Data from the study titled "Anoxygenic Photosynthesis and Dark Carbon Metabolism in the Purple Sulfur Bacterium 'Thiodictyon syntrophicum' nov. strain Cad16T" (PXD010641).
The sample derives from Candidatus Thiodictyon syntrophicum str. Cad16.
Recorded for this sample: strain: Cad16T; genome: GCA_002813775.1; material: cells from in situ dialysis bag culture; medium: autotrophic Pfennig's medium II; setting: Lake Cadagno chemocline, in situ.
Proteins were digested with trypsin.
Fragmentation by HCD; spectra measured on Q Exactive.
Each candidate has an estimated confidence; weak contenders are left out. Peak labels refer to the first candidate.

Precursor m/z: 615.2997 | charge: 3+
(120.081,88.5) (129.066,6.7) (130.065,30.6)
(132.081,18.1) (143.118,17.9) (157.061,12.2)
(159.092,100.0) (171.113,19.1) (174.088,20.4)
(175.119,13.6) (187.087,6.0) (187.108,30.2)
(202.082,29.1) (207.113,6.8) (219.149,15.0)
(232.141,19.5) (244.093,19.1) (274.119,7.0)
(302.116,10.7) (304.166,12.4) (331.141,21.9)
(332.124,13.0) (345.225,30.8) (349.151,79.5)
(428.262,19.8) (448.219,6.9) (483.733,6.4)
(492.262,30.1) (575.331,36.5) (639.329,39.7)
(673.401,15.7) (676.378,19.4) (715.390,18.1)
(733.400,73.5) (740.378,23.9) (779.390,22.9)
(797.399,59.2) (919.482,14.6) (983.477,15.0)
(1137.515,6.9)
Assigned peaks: 175.119 -> y1, 232.141 -> y2, 345.225 -> y3, 492.262 -> y4, 639.329 -> y5, 740.378 -> y6, 797.399 -> y7, 983.477 -> y8, 202.082 -> b2, 349.151 -> b3, 448.219 -> b4, 428.262 -> y4-CH4SO, 575.331 -> y5-CH4SO, 676.378 -> y6-CH4SO, 733.400 -> y7-CH4SO, 779.390 -> y7-H2O, 919.482 -> y8-CH4SO, 483.733 -> y8-NH3(2+), 1137.515 -> y10-H2O, 331.141 -> b3-H2O, 332.124 -> b3-NH3, 174.088 -> a2, 129.066 -> AG internal, 143.118 -> GL-CO internal, 171.113 -> GL internal, 244.093 -> AGD internal, 274.119 -> DW-CO internal, 302.116 -> DW internal, 304.166 -> FVG internal, 120.081 -> immonium F, 159.092 -> immonium W
Peptide: NSFVGLAGDWGTFM[Oxidation]LGR
Reliability: very high, 99%
Matched intensity: 85%
Cleavages seen: 11 of 16
Source protein: Porin domain-containing protein (THSYN_28225, A0A2K8UHC5)
Residues: 287-303
Measured neutral mass: 1842.877 Da
Order not fixed by the main ion series: N1-S2, G5-D9